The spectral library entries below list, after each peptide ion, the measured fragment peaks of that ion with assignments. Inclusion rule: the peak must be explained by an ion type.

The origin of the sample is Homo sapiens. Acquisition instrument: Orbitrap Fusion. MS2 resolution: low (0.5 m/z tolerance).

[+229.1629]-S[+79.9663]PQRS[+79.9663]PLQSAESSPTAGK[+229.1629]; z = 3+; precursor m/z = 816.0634
351.69	146	y5++
389.64	167	b4++
397.13	221	b1
424.32	326	b5-H3PO4++
433.20	334	y2
504.32	249	y3
505.29	110	y3 isotope
593.27	116	b8-H3PO4++
605.44	163	y4
702.34	628	y5
703.27	225	y5 isotope
751.03	609	y13++
783.68	999	precursor-H3PO4+++
789.50	412	y6
876.39	141	y7
877.42	90	y7 isotope
976.79	225	y16++ or y17-H3PO4++
1016.57	88	y17-H2O++
1163.49	126	y10
Estimated confidence: confident, 98%